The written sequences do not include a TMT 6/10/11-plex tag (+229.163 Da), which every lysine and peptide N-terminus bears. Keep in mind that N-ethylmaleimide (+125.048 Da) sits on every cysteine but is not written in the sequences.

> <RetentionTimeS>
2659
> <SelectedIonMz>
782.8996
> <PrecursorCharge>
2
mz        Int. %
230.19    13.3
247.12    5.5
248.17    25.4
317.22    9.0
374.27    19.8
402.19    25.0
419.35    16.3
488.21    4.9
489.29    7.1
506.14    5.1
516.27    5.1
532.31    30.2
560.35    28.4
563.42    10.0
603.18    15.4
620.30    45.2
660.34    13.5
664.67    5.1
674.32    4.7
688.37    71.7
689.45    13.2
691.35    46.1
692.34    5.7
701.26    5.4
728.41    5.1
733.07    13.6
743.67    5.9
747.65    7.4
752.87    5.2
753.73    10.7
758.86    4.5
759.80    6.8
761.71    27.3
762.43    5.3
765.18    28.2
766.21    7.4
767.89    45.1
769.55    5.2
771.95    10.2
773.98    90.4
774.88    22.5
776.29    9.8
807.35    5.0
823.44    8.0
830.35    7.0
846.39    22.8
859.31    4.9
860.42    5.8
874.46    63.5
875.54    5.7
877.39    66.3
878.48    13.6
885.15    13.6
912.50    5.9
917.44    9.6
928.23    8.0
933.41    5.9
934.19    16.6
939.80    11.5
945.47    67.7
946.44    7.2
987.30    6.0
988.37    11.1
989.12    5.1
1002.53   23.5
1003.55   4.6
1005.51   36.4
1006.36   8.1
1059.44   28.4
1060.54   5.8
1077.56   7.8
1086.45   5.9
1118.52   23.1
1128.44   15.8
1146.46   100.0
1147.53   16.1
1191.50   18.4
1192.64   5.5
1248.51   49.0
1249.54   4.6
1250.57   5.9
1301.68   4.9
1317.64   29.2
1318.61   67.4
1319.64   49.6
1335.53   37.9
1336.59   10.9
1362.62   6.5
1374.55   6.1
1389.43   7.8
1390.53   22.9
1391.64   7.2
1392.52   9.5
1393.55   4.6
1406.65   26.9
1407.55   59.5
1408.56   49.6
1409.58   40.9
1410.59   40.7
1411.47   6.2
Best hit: SGWQWAGGSPFR (firm, 99%)
Formula: C70[13C]4H102N19[15N]O18
Error: +3.9 ppm
Matched intensity: 57%
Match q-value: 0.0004
Protein: Macrophage mannose receptor 1 (Mrc1, Q61830)
Neutral mass: 1563.785 Da
Order not shown by the fragments: P10-F11
Peaks accounted for: {"b1": 317.22, "b2": 374.27, "y3-NH3": 402.19, "y3": 419.35, "y4-H2O": 488.21, "y4-NH3": 489.29, "y4": 506.14, "a3": 532.31, "b3": 560.35, "y5": 563.42, "y6-NH3": 603.18, "y6": 620.30, "a4": 660.34, "y7-NH3": 674.32, "b4": 688.37, "b4 isotope": 689.45, "y7": 691.35, "y7 isotope": 692.34, "precursor-H2O++": 773.98, "a5": 846.39, "y8-H2O": 859.31, "y8-NH3": 860.42, "b5": 874.46, "b5 isotope": 875.54, "y8": 877.39, "y8 isotope": 878.48, "a6": 917.44, "b6": 945.47, "b6 isotope": 946.44, "y9-NH3": 988.37, "b7": 1002.53, "b7 isotope": 1003.55, "y9": 1005.51, "y9 isotope": 1006.36, "b8": 1059.44, "b8 isotope": 1060.54, "a9": 1118.52, "b9-H2O": 1128.44, "b9": 1146.46, "b9 isotope": 1147.53, "y10": 1191.50, "y10 isotope": 1192.64, "y11": 1248.51, "y11 isotope": 1249.54, "b11": 1390.53, "b11 isotope": 1391.64}

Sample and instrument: Biological source: Mus musculus. enzyme=trypsin. Run on LTQ Orbitrap Velos, fragmented with CID. MS2 resolution: low (0.5 m/z tolerance).